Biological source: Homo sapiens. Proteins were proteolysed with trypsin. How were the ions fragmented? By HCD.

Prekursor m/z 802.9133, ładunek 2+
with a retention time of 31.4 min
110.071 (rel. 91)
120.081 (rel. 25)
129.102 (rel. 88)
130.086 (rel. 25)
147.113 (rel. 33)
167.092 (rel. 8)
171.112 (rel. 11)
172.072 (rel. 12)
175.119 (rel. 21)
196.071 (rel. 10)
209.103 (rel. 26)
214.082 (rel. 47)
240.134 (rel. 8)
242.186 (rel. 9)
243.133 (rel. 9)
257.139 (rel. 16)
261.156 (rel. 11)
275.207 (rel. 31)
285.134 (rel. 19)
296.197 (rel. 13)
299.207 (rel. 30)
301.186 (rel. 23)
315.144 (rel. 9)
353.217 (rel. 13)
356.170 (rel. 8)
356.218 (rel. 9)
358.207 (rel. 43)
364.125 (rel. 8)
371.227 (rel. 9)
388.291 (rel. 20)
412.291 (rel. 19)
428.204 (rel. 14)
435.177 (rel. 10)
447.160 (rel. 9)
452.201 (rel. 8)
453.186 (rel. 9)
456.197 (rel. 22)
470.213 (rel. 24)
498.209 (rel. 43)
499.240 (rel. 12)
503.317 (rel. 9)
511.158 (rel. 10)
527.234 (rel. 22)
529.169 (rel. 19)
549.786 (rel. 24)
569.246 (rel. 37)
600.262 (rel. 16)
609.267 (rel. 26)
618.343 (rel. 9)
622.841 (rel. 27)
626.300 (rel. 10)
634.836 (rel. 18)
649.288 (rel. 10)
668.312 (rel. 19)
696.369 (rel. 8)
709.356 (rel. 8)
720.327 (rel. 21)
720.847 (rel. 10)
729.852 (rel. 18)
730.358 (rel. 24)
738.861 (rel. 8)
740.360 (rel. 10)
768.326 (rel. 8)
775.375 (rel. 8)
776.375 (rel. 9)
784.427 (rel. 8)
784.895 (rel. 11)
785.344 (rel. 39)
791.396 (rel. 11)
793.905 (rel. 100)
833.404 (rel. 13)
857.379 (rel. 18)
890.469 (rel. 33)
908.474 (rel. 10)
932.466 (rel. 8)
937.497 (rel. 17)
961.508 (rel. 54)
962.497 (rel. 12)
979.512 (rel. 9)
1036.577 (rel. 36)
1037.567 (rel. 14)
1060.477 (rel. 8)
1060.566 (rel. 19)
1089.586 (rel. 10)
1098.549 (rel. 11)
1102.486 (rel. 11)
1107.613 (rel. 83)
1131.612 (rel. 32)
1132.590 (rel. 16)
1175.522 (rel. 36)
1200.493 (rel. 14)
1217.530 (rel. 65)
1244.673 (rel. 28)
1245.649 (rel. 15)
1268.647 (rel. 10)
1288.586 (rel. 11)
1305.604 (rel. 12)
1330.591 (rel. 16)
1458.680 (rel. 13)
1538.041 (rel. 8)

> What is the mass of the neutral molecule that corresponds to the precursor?
(m/z − 1.00728) × 2 = 1603.812 Da.

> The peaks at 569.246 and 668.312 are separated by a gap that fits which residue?
They sit 99.066 apart, and that matches valine (V) (residue mass 99.068).

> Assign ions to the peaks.
H immonium 110.071
F immonium 120.081
y1-H2O 129.102
y1-NH3 130.086
y1 147.113
int AV 171.112
b2-H2O 196.071
int HA 209.103
b2 214.082
int LK 242.186
int FH-CO 257.139
y2 275.207
int FH 285.134
int FHA 356.170
y3 388.291
a4 470.213
b4 498.209
y4 503.317
b5 569.246
b10-H2O 2+ 600.262
b10 2+ 609.267
y5 618.343
y10 2+ 622.841
b6 668.312
y11 2+ 696.369
b12-H2O 2+ 720.847
b12 2+ 729.852
b12 2+ M+1 730.358
precursor-H2O 2+ 793.905
y7 937.497
y8 1036.577
y9 1107.613
b10-NH3 1200.493
b10 1217.530
y10 1244.673

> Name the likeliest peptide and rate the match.
(ac)-GNFHAVYRDDLKK
Match confidence: 99%